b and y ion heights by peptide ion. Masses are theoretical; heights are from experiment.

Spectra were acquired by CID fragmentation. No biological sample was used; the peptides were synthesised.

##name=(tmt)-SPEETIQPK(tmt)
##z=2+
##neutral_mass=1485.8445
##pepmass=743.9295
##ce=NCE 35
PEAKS
(317.202,21) [b1]
(376.276,12) [y1]
(472.784,5) [y6^2]
(473.328,100) [y2]
(543.298,13) [b3]
(585.832,5) [y8^2]
(601.387,13) [y3]
(672.340,18) [b4]
(714.471,8) [y4]
(773.388,14) [b5]
(815.519,14) [y5]
(886.472,20) [b6]
(944.561,11) [y6]
(1014.531,58) [b7]
(1073.604,1) [y7]
(1170.657,39) [y8]

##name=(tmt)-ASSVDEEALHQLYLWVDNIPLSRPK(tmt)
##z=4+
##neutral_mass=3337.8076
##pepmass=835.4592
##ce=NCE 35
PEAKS
(301.207,5) [b1]
(315.218,1) [y3^2]
(376.276,29) [y1]
(385.247,1) [y8^3]
(388.239,3) [b2]
(415.276,3) [y5^2]
(456.612,3) [y10^3]
(463.803,28) [y6^2]
(473.328,12) [y2]
(475.271,4) [b3]
(518.638,1) [y11^3]
(520.345,7) [y7^2]
(556.333,4) [y12^3]
(574.340,9) [b4]
(577.366,57) [y8^2]
(610.687,1) [y13^3]
(629.430,4) [y3]
(634.820,53) [b10^2]
(648.382,8) [y14^3]
(684.414,39) [y10^2]
(689.367,35) [b5]
(698.849,55) [b11^2]
(716.462,12) [y4]
(736.755,52) [y16^3]
(755.391,91) [b12^2]
(774.449,23) [y17^3]
(777.454,81) [y11^2]
(798.128,33) [y18^3]
(818.409,76) [b6]
(836.923,3) [b13^2]
(841.142,4) [y19^3]
(884.157,31) [y20^3]
(893.465,56) [b14^2]
(915.527,100) [y13^2]
(922.499,3) [y21^3]
(926.598,47) [y6]
(947.452,21) [b7]
(955.522,15) [y22^3]
(956.169,8) [b23^3]
(972.069,56) [y14^2]
(984.532,8) [y23^3]
(986.504,31) [b15^2]
(988.520,11) [b24^3]
(1013.543,12) [y24^3]
(1018.489,32) [b8]
(1036.039,75) [b16^2]
(1039.682,7) [y7]
(1093.552,33) [b17^2]
(1104.628,35) [y16^2]
(1131.573,52) [b9]
(1150.573,7) [b18^2]
(1153.725,5) [y8]
(1161.170,11) [y17^2]
(1196.689,8) [y18^2]
(1207.115,12) [b19^2]
(1261.210,1) [y19^2]
(1268.752,7) [y9]
(1355.700,3) [b22^2]
(1367.821,3) [y10]
(1383.245,1) [y21^2]
(1396.691,3) [b11]
(1509.775,3) [b12]
(1672.838,1) [b13]

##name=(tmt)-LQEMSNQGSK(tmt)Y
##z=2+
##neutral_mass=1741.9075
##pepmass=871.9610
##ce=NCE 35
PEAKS
(343.254,22) [b1]
(463.251,9) [y6^2]
(471.313,19) [b2]
(539.339,11) [y2]
(572.287,14) [y8^2]
(600.355,43) [b3]
(626.371,16) [y3]
(636.808,2) [y9^2]
(683.393,33) [y4]
(731.396,24) [b4]
(781.424,100) [b10^2]
(811.451,12) [y5]
(818.428,16) [b5]
(925.494,19) [y6]
(932.471,12) [b6]
(1012.526,39) [y7]
(1060.529,23) [b7]
(1117.551,8) [b8]
(1143.567,47) [y8]
(1204.583,11) [b9]
(1272.609,21) [y9]
(1400.668,25) [y10]

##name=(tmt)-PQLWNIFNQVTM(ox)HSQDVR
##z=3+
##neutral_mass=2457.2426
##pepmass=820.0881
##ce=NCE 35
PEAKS
(274.187,20) [y2]
(389.214,1) [y3]
(455.282,2) [b2]
(495.227,2) [y8^2]
(517.273,2) [y4]
(544.761,1) [y9^2]
(568.366,7) [b3]
(604.305,8) [y5]
(608.791,1) [y10^2]
(665.812,2) [y11^2]
(739.346,5) [y12^2]
(741.364,11) [y6]
(754.445,9) [b4]
(868.488,11) [b5]
(888.399,5) [y7]
(927.980,4) [b13^2]
(971.496,5) [b14^2]
(981.572,15) [b6]
(989.447,12) [y8]
(1035.525,5) [b15^2]
(1088.515,4) [y9]
(1093.039,100) [b16^2]
(1128.640,10) [b7]
(1142.573,8) [b17^2]
(1216.574,1) [y10]
(1242.683,4) [b8]
(1330.617,2) [y11]
(1370.742,3) [b9]
(1469.810,3) [b10]
(1477.685,1) [y12]
(1570.858,1) [b11]

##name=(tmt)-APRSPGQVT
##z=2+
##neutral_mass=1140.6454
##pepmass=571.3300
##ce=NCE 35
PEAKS
(219.134,3) [y2]
(301.207,29) [b1]
(321.200,6) [b4^2]
(347.193,3) [y3]
(369.727,3) [b5^2]
(398.260,10) [b2]
(462.267,92) [b7^2]
(501.267,15) [y5]
(511.801,100) [b8^2]
(554.361,25) [b3]
(588.299,4) [y6]
(641.393,9) [b4]
(744.400,1) [y7]
(795.467,6) [b6]
(841.453,57) [y8]
(923.526,22) [b7]
(1022.594,3) [b8]

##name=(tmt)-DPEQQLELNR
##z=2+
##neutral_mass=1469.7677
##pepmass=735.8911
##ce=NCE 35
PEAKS
(289.162,1) [y2]
(345.197,60) [b1]
(402.246,13) [y3]
(531.289,4) [y4]
(563.796,3) [y9^2]
(571.292,17) [b3]
(644.373,4) [y5]
(699.351,8) [b4]
(772.431,4) [y6]
(827.410,10) [b5]
(900.490,15) [y7]
(940.494,9) [b6]
(1029.532,2) [y8]
(1069.536,23) [b7]
(1126.585,100) [y9]
(1182.620,5) [b8]
(1296.663,6) [b9]

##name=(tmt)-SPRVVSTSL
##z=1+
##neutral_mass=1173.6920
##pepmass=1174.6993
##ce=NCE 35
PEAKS
(407.214,3) [y4]
(414.255,1) [b2]
(570.356,37) [b3]
(605.350,3) [y6]
(669.424,14) [b4]
(761.452,7) [y7]
(768.493,16) [b5]
(855.525,9) [b6]
(858.504,100) [y8]
(956.573,18) [b7]
(1043.605,86) [b8]

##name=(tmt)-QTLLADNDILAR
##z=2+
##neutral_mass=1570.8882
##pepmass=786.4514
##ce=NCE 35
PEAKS
(246.156,2) [y2]
(358.229,22) [b1]
(359.240,3) [y3]
(444.233,2) [y8^2]
(459.276,21) [b2]
(472.324,71) [y4]
(500.775,7) [y9^2]
(557.317,9) [y10^2]
(572.361,44) [b3]
(587.351,9) [y5]
(607.841,4) [y11^2]
(685.445,50) [b4]
(701.394,100) [y6]
(756.482,36) [b5]
(816.421,15) [y7]
(871.509,74) [b6]
(887.458,33) [y8]
(985.552,7) [b7]
(1000.542,37) [y9]
(1100.578,80) [b8]
(1113.626,22) [y10]
(1213.663,14) [b9]
(1214.674,43) [y11]
(1326.747,8) [b10]
(1397.784,14) [b11]

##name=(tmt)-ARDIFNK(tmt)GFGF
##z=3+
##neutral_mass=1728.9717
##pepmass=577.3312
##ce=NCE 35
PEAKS
(223.108,16) [y2]
(229.158,16) [b2^2]
(286.671,100) [b3^2]
(301.207,6) [b1]
(343.213,9) [b4^2]
(370.176,3) [y3]
(416.748,16) [b5^2]
(457.308,3) [b2]
(473.769,25) [b6^2]
(652.398,22) [b7^2]
(680.909,25) [b8^2]
(685.419,6) [b4]
(715.393,9) [y10^2]
(754.443,34) [b9^2]
(782.954,41) [b10^2]
(784.456,31) [y5]
(832.488,3) [b5]
(898.498,25) [y6]
(946.531,6) [b6]
(1045.567,9) [y7]
(1158.651,31) [y8]

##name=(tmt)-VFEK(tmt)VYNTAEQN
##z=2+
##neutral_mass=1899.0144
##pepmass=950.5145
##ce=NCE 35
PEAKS
(329.239,4) [b1]
(476.307,3) [b2]
(562.247,3) [y5]
(605.350,11) [b3]
(612.873,12) [b6^2]
(648.343,3) [y9^2]
(669.895,15) [b7^2]
(676.290,4) [y6]
(712.865,10) [y10^2]
(720.419,33) [b8^2]
(755.937,34) [b9^2]
(786.399,3) [y11^2]
(820.458,90) [b10^2]
(839.353,5) [y7]
(884.488,100) [b11^2]
(938.421,5) [y8]
(962.608,9) [b4]
(1061.676,15) [b5]
(1224.739,14) [b6]
(1295.679,4) [y9]
(1338.782,7) [b7]
(1424.722,2) [y10]
(1439.830,4) [b8]
(1510.867,4) [b9]
(1571.790,4) [y11]
(1639.910,5) [b10]

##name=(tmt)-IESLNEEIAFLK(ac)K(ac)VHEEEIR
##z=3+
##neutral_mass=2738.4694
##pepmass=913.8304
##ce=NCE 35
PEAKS
(288.203,18) [y2]
(343.254,5) [b1]
(406.698,5) [y6^2]
(417.246,10) [y3]
(456.233,2) [y7^2]
(472.297,12) [b2]
(541.285,10) [y8^2]
(546.288,24) [y4]
(559.329,10) [b3]
(626.338,14) [y9^2]
(672.413,22) [b4]
(675.331,42) [y5]
(682.880,13) [y10^2]
(756.414,29) [y11^2]
(786.456,23) [b5]
(791.933,8) [y12^2]
(812.390,100) [y6]
(829.964,5) [b12^2]
(848.475,12) [y13^2]
(915.498,6) [b6]
(964.551,5) [b14^2]
(977.518,3) [y15^2]
(1033.080,39) [b15^2]
(1034.539,23) [y16^2]
(1044.541,67) [b7]
(1081.564,54) [y8]
(1091.081,2) [y17^2]
(1097.601,35) [b16^2]
(1134.597,8) [y18^2]
(1157.625,23) [b8]
(1162.123,29) [b17^2]
(1199.118,3) [y19^2]
(1226.644,73) [b18^2]
(1228.662,46) [b9]
(1251.669,44) [y9]
(1283.186,25) [b19^2]
(1364.753,19) [y10]
(1375.731,19) [b10]
(1488.815,17) [b11]
(1511.822,10) [y11]
(1582.859,7) [y12]
(1658.920,7) [b12]
(1829.026,2) [b13]
(1928.094,3) [b14]